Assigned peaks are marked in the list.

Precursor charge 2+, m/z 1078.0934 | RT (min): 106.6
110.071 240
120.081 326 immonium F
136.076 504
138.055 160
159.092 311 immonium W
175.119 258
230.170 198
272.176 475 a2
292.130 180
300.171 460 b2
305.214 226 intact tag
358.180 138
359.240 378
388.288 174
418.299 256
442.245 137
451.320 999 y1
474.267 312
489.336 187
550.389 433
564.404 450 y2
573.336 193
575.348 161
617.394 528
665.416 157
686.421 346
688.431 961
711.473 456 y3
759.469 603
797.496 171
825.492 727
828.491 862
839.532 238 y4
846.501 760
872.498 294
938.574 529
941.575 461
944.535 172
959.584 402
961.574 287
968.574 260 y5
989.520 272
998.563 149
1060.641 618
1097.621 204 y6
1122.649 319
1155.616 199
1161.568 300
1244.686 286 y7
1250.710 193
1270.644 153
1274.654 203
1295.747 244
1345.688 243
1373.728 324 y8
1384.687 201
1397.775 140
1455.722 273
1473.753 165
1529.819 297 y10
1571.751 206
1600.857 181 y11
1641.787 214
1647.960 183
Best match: WLLAAAGVEFEEQFLK(+304.21)
Probability correct: 99%
Formula: C97[13C]7H156N20[15N]2O27
Mass error: +1.7 ppm
Bonds covered: 11 of 15
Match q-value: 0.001
Species: Rattus norvegicus
Stretches of unproven order: W1-L2, L3-A5, G7-V8

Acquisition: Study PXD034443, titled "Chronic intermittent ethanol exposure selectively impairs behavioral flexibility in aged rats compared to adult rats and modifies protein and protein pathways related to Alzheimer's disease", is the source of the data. The sample was taken from Rattus norvegicus. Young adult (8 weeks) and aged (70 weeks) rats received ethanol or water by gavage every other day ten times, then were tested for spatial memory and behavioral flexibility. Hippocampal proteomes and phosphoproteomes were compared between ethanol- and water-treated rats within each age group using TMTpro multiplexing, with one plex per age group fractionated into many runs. Experimental condition: material: hippocampus; time: young adult (8 weeks old at start); tmt mix: ethanol gavage and water gavage rats; fraction: 5. Peptides were produced with trypsin as the protease. The experiment used Q Exactive HF as its mass spectrometer.